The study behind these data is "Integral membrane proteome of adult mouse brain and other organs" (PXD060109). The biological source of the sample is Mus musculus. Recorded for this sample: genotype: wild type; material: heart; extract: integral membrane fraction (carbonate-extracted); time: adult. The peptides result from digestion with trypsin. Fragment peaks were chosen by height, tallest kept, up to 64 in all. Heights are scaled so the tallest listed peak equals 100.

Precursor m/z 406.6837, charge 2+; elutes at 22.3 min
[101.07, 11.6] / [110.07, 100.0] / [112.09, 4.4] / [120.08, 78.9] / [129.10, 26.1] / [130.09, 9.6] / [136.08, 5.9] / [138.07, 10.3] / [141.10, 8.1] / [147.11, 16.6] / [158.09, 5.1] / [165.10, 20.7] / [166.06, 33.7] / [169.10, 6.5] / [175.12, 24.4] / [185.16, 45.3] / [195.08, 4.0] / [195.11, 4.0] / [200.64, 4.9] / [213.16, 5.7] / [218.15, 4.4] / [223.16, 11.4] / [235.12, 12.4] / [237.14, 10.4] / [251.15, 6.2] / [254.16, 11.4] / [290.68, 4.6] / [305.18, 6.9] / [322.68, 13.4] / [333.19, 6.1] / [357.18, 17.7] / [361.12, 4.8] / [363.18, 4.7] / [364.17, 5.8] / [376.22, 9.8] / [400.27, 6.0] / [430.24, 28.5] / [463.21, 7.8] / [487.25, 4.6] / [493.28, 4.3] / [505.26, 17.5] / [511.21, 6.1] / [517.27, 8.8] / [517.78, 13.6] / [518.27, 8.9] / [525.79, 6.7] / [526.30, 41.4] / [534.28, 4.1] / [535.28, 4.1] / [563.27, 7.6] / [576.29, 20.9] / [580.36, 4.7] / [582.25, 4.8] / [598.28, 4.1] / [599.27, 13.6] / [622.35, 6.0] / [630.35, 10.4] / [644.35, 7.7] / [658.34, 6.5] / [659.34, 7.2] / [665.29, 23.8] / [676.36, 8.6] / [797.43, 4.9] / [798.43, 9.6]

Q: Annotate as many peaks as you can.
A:
y1 +K	147.11
y2 +A	218.15
y3 +S	305.18
y4 +A	376.22
y5 +E	505.26
y6 +C(+57.02)	665.29
y1-H2O	129.10
y1-NH3	130.09
y5-H2O	487.25
internal C(+57.02)EA	361.12
imm F	120.08

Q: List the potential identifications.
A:
1. FC(+57.02)EASAK (prob. 99%)

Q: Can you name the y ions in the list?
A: y1, y2, y3, y4, y5 and y6.

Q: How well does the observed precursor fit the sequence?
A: By calculation the m/z is 406.6840, which means an error of -0.7 ppm.

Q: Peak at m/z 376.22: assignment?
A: m/z 376.22 is labelled y4, which refers to the last 4 residues (ASAK), charge 1+.